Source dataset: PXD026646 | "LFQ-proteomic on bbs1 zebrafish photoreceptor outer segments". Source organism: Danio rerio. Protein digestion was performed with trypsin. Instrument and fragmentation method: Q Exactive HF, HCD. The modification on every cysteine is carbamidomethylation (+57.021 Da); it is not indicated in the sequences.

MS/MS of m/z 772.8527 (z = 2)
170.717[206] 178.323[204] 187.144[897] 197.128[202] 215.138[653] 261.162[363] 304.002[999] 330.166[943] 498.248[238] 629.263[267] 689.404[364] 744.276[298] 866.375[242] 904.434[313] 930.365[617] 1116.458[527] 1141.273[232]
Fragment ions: 629.263 (y5), 744.276 (y6 +D), 930.365 (y7 +W), 1116.458 (y9 +SV), 215.138 (b2 +TL), 330.166 (b3 +D), 197.128 (b2-18), 498.248 (b5-18), 187.144 (a2)
Best match: TLDVSVWDYDM[Oxidation]GK
Chance of being right: 99%
Modifications: oxidation on M11; Formula: C68H101N15O24S; Monoisotopic mass: 1543.6865 Da; Precursor error: +2.8 ppm; Bonds covered: 6 of 12; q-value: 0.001; Protein: Rabphilin-3A isoform X1 (rph3aa, A0AC58GL58); Protein's organism: Danio rerio; Observed mass: 1543.691 Da